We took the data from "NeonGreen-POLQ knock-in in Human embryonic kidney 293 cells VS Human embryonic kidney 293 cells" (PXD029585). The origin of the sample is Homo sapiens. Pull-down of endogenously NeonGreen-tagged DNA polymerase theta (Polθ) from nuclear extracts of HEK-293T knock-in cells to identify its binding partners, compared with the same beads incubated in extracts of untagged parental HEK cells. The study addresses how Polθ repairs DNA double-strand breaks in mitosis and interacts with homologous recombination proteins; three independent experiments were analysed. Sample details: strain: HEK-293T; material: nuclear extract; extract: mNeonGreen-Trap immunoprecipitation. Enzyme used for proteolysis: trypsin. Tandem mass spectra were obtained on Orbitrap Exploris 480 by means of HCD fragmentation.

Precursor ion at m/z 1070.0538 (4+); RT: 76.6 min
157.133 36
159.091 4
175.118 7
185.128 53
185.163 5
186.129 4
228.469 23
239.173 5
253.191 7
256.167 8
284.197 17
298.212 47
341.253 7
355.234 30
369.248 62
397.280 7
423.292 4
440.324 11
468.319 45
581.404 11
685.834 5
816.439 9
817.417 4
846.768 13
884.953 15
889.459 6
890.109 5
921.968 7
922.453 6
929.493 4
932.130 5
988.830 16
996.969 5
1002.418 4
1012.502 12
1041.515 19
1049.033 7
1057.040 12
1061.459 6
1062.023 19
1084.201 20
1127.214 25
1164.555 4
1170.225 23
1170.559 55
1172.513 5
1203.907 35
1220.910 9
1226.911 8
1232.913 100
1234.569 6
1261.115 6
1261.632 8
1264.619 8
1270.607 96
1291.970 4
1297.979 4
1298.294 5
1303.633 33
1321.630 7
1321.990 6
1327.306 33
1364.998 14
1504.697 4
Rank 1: AIIAVLSTEEQSAGLQQPSGIGQRPRPMSSEELPLASSWR (90%)
Modifications: none; Chemical formula: C184H302N54O61S; Monoisotopic mass: 4276.1910 Da; Explained intensity: 54%; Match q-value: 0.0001; Source protein: 3'-5' RNA helicase YTHDC2 (YTHDC2, Q9H6S0); Location: 1155-1194; Species: Homo sapiens; Residues whose order the peaks leave open: A1-I2, G14-L15, P18-R24, P25-L33, P34-W39
Peaks accounted for:
a2 157.133
immonium W 159.091
y1 175.118
b2 185.128
IAV internal 284.197
b3 298.212
a4 341.253
b4 369.248
IIAV internal 397.280
a5 440.324
b5 468.319
b6 581.404
y7 816.439
y23³⁺ 846.768
y24³⁺ 889.459
y16²⁺ 921.968
y25³⁺ 932.130
y27³⁺ 988.830
y28³⁺ 1012.502
y29³⁺ 1041.515
y30³⁺ 1084.201
y31³⁺ 1127.214
y32³⁺ 1170.225
y10-NH3 1170.559
y33³⁺ 1203.907
y23-NH3²⁺ 1261.115
y36³⁺ 1303.633